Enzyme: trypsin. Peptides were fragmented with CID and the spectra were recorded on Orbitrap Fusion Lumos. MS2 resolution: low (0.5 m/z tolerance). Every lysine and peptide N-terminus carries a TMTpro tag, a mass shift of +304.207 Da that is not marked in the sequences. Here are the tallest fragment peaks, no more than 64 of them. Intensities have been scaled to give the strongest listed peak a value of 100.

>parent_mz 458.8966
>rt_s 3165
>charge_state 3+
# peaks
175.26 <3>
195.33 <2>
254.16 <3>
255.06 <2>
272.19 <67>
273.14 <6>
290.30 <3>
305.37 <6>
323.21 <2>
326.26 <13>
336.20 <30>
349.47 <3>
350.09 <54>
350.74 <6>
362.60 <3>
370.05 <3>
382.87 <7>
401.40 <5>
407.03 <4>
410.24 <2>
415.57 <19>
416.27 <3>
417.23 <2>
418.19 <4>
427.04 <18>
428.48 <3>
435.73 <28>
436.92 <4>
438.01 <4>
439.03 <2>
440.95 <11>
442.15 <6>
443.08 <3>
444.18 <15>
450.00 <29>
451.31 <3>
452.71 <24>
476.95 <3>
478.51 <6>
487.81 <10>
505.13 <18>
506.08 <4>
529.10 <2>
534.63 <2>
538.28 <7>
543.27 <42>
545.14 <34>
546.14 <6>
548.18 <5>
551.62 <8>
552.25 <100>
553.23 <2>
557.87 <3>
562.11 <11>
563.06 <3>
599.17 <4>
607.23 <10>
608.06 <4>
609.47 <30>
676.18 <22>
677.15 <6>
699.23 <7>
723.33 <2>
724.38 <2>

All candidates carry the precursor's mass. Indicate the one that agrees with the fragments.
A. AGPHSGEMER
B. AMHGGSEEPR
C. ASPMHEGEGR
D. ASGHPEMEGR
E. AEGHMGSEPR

The answer is E, AEGHMGSEPR.

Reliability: very high
Ions assigned: {"272.19": "y(2)", "545.14": "y(5)", "676.18": "y(6)", "435.73": "y(8)^2", "505.13": "b(2)", "562.11": "b(3)", "699.23": "b(4)", "350.09": "b(4)^2", "415.57": "b(5)^2", "444.18": "b(6)^2", "487.81": "b(7)^2", "552.25": "b(8)^2", "543.27": "b(8)-H2O^2", "427.04": "y(8)-NH3^2 or y(8)-H2O^2", "506.08": "b(2)+i", "546.14": "y(5)+i", "563.06": "b(3)+i", "677.15": "y(6)+i"}